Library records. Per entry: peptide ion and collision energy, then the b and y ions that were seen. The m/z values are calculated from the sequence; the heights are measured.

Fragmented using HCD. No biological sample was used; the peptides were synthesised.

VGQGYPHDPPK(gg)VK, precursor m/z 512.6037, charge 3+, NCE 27
(147.113 3) = y1
(157.097 6) = b2
(285.156 2) = b3
(341.716 5) = y5++
(427.693 1) = b8++
(467.759 2) = y7++
(516.285 21) = y8++
(585.372 3) = y4
(597.817 1) = y9++
(626.328 21) = y10++
(682.425 32) = y5
(690.357 9) = y11++
(718.868 100) = y12++
(797.452 3) = y6
(1031.563 7) = y8

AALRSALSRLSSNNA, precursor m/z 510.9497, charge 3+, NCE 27
(143.081 5) = b2
(204.098 5) = y2
(285.672 5) = b6++
(342.214 4) = b7++
(463.780 10) = b9++
(520.322 10) = b10++
(563.838 27) = b11++
(570.336 16) = b6
(607.354 32) = b12++
(664.376 100) = b13++
(683.420 4) = b7
(694.884 1) = y13++
(721.397 48) = b14++

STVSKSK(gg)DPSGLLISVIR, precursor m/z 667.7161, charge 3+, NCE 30
(175.119 13) = y1
(189.087 32) = b2
(288.155 5) = b3
(288.203 4) = y2
(375.187 7) = b4
(387.271 8) = y3
(474.243 4) = b8++
(474.303 59) = y4
(503.282 6) = b5
(527.835 49) = y10++
(566.286 10) = b10++
(587.388 100) = y5
(590.314 5) = b6
(594.796 6) = b11++
(651.338 20) = b12++
(700.472 89) = y6
(707.880 16) = b13++
(749.933 4) = y13++
(764.422 6) = b14++
(813.981 14) = y14++
(832.452 5) = b7
(857.497 47) = y15++
(870.577 56) = y8
(907.031 32) = y16++
(947.479 39) = b8
(957.609 20) = y9
(1054.662 40) = y10
(1169.689 6) = y11
(1188.585 4) = b11

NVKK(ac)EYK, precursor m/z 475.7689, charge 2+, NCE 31
(147.113 20) = y1
(214.119 14) = b2
(310.176 35) = y2
(342.214 2) = b3
(369.213 21) = y5++
(418.747 28) = y6++
(439.219 6) = y3
(512.319 5) = b4
(609.324 44) = y4
(641.362 18) = b5
(737.419 100) = y5
(804.425 5) = b6
(836.488 10) = y6